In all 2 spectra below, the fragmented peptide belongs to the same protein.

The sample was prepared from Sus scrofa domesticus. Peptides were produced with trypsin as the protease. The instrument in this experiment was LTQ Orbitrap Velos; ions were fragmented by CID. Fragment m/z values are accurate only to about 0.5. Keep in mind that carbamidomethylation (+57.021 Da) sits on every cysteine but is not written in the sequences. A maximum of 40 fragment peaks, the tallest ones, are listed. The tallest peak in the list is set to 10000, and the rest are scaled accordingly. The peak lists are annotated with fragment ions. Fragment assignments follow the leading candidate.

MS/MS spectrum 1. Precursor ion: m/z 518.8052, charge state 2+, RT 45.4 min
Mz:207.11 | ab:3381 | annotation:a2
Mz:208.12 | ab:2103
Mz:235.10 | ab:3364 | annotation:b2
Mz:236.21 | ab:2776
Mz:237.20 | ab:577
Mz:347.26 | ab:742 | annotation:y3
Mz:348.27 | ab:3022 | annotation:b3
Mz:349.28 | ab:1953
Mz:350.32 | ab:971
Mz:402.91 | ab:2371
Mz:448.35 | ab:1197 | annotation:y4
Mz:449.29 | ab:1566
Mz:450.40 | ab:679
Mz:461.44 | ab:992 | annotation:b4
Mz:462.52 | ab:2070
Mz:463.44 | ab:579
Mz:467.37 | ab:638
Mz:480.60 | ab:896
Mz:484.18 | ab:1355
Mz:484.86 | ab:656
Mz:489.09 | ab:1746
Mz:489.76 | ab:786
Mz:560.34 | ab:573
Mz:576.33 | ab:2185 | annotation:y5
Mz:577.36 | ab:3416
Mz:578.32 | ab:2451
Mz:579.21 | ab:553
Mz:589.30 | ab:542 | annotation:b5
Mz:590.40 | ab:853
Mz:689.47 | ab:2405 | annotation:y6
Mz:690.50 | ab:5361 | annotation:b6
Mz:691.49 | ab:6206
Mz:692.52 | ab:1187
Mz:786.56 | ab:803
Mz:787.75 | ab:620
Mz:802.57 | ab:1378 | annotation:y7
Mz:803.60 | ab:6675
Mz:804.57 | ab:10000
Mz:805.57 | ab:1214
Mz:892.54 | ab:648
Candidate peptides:
#1 AYLLQTSIK, 0.99

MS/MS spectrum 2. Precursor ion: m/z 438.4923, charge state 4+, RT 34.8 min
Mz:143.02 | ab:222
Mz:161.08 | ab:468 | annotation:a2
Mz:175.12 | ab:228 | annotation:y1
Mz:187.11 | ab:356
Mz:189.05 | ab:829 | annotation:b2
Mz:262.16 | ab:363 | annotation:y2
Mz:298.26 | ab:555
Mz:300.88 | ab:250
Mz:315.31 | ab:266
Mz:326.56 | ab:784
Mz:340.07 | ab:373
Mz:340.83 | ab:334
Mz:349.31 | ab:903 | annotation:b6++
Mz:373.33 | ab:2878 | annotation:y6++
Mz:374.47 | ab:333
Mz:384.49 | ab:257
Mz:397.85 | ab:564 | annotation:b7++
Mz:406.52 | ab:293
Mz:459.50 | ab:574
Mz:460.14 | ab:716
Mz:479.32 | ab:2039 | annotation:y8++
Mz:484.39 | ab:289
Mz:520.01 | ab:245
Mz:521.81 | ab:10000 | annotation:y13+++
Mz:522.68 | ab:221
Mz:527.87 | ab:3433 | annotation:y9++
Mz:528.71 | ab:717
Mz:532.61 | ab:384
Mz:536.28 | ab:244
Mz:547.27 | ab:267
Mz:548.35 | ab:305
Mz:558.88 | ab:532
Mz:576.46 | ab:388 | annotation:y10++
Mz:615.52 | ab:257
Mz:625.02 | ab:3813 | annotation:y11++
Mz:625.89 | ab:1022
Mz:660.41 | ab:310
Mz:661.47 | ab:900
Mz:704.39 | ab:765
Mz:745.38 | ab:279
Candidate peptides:
#1 STWKPPPVIPKEESR, 0.99

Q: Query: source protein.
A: Radial spoke head 6 homolog A (RSPH6A, A0A287AGL6).

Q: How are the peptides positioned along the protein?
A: AYLLQTSIK (212-220), STWKPPPVIPKEESR (414-428).

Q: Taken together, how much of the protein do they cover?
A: They cover 3% of the protein, 24 of its 725 residues.